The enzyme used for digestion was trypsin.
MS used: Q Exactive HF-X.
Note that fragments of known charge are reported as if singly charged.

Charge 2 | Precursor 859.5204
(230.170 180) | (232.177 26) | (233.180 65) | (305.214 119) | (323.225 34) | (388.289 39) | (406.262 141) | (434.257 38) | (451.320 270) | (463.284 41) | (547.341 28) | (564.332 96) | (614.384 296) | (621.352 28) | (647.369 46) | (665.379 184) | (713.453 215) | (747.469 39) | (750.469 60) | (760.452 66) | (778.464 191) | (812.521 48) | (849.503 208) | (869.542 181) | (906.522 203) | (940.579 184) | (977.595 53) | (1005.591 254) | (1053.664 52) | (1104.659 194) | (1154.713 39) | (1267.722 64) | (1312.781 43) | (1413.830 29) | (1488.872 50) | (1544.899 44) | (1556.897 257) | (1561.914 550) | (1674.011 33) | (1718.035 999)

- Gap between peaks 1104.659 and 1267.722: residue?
  The gap is 163.063, which matches tyrosine (Y), residue mass 163.063.

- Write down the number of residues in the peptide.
  It has 11 residues.

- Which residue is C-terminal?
  K, that is, lysine.

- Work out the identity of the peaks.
  y1 +K(tmtpro) (451.320), y2 +Y (614.384), y3 +V (713.453), y4 +V (812.521), y5 +G (869.542), y6 +A (940.579), y7 +I (1053.664), y8 +T (1154.713), y10 +GT (1312.781), b1 +(tmtpro)-T (406.262), b2 +G (463.284), b3 +T (564.332), b4 +T (665.379), b5 +I (778.464), b6 +A (849.503), b7 +G (906.522), b8 +V (1005.591), b9 +V (1104.659), b10 +Y (1267.722), b4-18 (647.369), b5-18 (760.452), a5 (750.469), a8 (977.595), parent (1718.035), intact tag (305.214)

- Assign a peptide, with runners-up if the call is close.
  - (tmtpro)-TGTTIAGVVYK(tmtpro) | near certain

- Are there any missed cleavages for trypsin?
  None were missed.

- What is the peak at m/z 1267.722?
  m/z 1267.722 is due to b10, that is, the first 10 residues (TGTTIAGVVY), charge 1+.

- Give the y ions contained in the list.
  y1, y2, y3, y4, y5, y6, y7, y8 and y10.

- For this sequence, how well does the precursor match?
  Calculation gives m/z 859.5208, hence an error of -0.5 ppm.